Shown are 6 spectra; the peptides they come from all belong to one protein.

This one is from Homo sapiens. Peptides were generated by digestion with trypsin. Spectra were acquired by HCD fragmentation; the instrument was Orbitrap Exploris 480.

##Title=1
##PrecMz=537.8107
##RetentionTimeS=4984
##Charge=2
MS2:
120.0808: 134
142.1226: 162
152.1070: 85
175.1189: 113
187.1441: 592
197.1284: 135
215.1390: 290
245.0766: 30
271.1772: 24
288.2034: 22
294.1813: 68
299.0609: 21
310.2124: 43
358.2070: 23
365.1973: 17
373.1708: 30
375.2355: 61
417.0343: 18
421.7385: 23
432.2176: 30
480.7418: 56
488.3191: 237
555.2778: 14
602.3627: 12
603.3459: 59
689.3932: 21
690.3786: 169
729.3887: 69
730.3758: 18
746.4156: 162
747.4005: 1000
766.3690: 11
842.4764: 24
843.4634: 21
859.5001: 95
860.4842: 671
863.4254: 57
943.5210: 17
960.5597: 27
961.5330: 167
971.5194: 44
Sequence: LTIGSN[+0.9840]LSIR (98%)
Matched peaks: 747.4005 = y7, 860.4842 = y8, 187.1441 = a2, 215.1390 = b2, 488.3191 = y4, 690.3786 = y6, 961.5330 = y9, 197.1284 = b2-H2O, 175.1189 = y1, 729.3887 = y7-H2O, 375.2355 = y3, 603.3459 = y5, 310.2124 = b3-H2O, 373.1708 = int(IGSN[+0.9840]), 271.1772 = y2-NH3, 842.4764 = y8-H2O, 421.7385 = y8-H2O^2, 358.2070 = y3-NH3, 288.2034 = y2, 843.4634 = y8-NH3, 730.3758 = y7-NH3, 943.5210 = y9-H2O, 365.1973 = y7-H2O^2

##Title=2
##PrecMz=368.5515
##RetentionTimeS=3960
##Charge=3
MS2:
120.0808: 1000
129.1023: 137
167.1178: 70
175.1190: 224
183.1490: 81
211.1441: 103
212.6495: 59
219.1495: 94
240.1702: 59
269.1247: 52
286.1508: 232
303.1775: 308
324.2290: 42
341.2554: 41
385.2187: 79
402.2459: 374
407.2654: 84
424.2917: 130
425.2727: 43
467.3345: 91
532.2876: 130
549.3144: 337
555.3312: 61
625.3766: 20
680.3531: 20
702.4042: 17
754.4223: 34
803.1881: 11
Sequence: KVIT[-18.0106]MFVQR (90%)
Matched peaks: 120.0808 = immonium F, 402.2459 = y3, 549.3144 = y4, 303.1775 = y2, 286.1508 = y2-NH3, 175.1190 = y1, 424.2917 = b4, 532.2876 = y4-NH3, 211.1441 = b2-NH3, 407.2654 = b4-NH3, 385.2187 = y3-NH3, 555.3312 = b5, 212.6495 = b4^2, 324.2290 = b3-NH3, 341.2554 = b3, 680.3531 = y5, 702.4042 = b6

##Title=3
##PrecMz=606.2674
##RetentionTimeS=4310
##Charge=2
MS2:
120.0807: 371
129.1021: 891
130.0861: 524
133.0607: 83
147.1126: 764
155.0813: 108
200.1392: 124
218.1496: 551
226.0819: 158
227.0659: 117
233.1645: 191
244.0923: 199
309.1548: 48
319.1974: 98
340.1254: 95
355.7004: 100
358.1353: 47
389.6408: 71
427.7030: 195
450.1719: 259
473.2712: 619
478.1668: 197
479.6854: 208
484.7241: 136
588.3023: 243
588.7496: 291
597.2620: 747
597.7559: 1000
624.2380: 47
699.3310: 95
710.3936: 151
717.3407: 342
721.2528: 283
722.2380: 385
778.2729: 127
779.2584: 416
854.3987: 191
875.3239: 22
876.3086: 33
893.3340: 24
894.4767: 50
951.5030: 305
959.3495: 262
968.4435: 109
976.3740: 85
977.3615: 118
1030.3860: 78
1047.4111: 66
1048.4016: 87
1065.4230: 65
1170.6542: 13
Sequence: QDNHEDGPTAK (99%)
Matched peaks: 597.7559 = parent-NH3^2, 129.1021 = y1-H2O, 147.1126 = y1, 597.2620 = parent-H2O^2, 473.2712 = y5, 218.1496 = y2, 130.0861 = y1-NH3, 779.2584 = b7-NH3, 722.2380 = b6-NH3, 717.3407 = y7, 721.2528 = b6-H2O, 588.3023 = y6, 244.0923 = b2, 478.1668 = b4-NH3, 427.7030 = y8^2, 854.3987 = y8, 226.0819 = b2-H2O, 484.7241 = y9^2, 778.2729 = b7-H2O, 200.1392 = y2-H2O, 977.3615 = b9-NH3, 227.0659 = b2-NH3, 968.4435 = y9, 155.0813 = int(GP), 319.1974 = y3, 699.3310 = y7-H2O, 340.1254 = b3-H2O, 1048.4016 = b10-NH3, 976.3740 = b9-H2O, 389.6408 = b7-H2O^2, 1047.4111 = b10-H2O, 1065.4230 = b10, 624.2380 = b5, 358.1353 = b3, 876.3086 = b8-NH3, 893.3340 = b8, 875.3239 = b8-H2O

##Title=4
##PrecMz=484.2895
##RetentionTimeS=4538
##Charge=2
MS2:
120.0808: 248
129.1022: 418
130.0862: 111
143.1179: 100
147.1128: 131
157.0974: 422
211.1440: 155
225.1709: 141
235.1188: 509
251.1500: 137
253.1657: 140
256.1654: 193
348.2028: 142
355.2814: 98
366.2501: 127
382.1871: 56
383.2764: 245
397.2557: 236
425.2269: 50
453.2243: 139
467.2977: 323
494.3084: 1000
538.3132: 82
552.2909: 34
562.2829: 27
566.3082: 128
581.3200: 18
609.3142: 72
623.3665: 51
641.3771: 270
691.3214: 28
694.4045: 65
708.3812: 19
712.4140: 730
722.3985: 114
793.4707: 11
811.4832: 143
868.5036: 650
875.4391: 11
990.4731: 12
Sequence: VGVAFPHIK (99%)
Matched peaks: 494.3084 = y4, 712.4140 = y6, 868.5036 = y8, 235.1188 = int(PH), 157.0974 = b2, 129.1022 = a2, 641.3771 = y5, 120.0808 = immonium F, 397.2557 = y3, 256.1654 = b3, 811.4832 = y7, 348.2028 = int(PHI), 453.2243 = int(AFPH), 251.1500 = int(HI), 147.1128 = y1, 130.0862 = y1-NH3, 382.1871 = int(FPH), 708.3812 = b7

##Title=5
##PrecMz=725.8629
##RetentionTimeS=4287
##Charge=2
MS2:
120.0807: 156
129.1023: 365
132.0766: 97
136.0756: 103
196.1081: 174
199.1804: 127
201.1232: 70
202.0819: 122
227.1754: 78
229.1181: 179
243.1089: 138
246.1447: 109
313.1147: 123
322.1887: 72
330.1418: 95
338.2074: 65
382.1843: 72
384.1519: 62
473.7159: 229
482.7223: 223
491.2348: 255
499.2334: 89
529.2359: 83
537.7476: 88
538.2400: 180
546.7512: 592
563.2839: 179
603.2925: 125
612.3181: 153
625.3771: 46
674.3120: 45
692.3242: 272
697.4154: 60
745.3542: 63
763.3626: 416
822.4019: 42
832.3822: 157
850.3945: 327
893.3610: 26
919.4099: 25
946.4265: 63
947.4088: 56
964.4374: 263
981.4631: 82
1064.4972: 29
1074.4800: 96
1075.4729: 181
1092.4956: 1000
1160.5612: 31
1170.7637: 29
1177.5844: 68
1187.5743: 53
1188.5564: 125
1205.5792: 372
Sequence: KASFEEASNQLIN (99%)
Matched peaks: 1092.4956 = b10, 546.7512 = b10^2, 763.3626 = b7, 1205.5792 = b11, 850.3945 = b8, 692.3242 = b6, 964.4374 = b9, 473.7159 = b9-H2O^2, 482.7223 = b9^2, 1075.4729 = b10-NH3, 538.2400 = b10-NH3^2, 229.1181 = y2-NH3, 563.2839 = b5, 832.3822 = b8-H2O, 120.0807 = immonium F, 243.1089 = int(NQ), 199.1804 = int(LI-CO), 603.2925 = b11^2, 1188.5564 = b11-NH3, 202.0819 = int(SN), 246.1447 = y2, 1074.4800 = b10-H2O, 330.1418 = int(SNQ), 537.7476 = b10-H2O^2, 227.1754 = int(LI), 382.1843 = b7^2, 1177.5844 = a11, 946.4265 = b9-H2O, 745.3542 = b7-H2O, 947.4088 = b9-NH3, 1187.5743 = b11-H2O, 674.3120 = b6-H2O, 822.4019 = a8, 1064.4972 = a10

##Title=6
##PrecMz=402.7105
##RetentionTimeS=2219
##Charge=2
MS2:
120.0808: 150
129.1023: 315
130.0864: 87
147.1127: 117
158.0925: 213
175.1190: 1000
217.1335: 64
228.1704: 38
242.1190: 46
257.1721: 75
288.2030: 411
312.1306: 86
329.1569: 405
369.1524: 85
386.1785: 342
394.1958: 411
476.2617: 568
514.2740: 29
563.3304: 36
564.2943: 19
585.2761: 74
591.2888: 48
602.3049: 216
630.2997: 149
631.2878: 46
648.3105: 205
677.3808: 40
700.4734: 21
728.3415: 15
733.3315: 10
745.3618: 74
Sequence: RGDGPFR (99%)
Matched peaks: 175.1190 = y1, 476.2617 = y4, 394.1958 = parent-NH3^2, 329.1569 = b3, 386.1785 = b4, 602.3049 = a6, 158.0925 = y1-NH3, 648.3105 = y6, 120.0808 = immonium F, 630.2997 = b6, 312.1306 = b3-NH3, 369.1524 = b4-NH3, 591.2888 = y5, 631.2878 = y6-NH3, 242.1190 = b5^2

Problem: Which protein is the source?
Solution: X-ray repair cross-complementing protein 5 (XRCC5, P13010).

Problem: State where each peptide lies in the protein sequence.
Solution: KVITMFVQR (36-44), RGDGPFR (178-184), LTIGSNLSIR (251-260), VGVAFPHIK (405-413), QDNHEDGPTAK (555-565), KASFEEASNQLIN (606-618).

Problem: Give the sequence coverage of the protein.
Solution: 8%, that is 59 of 732 residues.